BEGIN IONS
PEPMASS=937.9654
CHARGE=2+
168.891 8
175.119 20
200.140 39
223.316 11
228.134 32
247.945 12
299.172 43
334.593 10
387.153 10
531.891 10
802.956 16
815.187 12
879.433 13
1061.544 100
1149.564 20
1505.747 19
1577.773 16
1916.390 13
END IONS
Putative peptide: NLAAEDLSPQAMTETKR, 0.90
Mods: none
Formula: C77H131N23O29S
Precursor mass error: -2.2 ppm
Share of listed intensity explained: 61%
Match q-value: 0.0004
From protein: Putative chaperonin Hsp60/Cpn60/TCP-1 (NVIE_014730, A0A060HGG3)
Organism: Nitrososphaera viennensis
Measured neutral mass: 1873.916 Da
What each peak is:
175.119 → y1
200.140 → a2
228.134 → b2
299.172 → b3
387.153 → int(AAED)
1061.544 → y9

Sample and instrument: Source organism: Nitrososphaera viennensis EN76. Conditions of this sample: strain: EN76; material: cells; treatment: copper limitation (TETA chelator); time: 13 days; extract: TRIzol protein extract. The digestion used trypsin. MS instrument: Q Exactive Plus. Peaks come from MaxQuant's processed lists, in which most multiply charged fragments are given as 1+.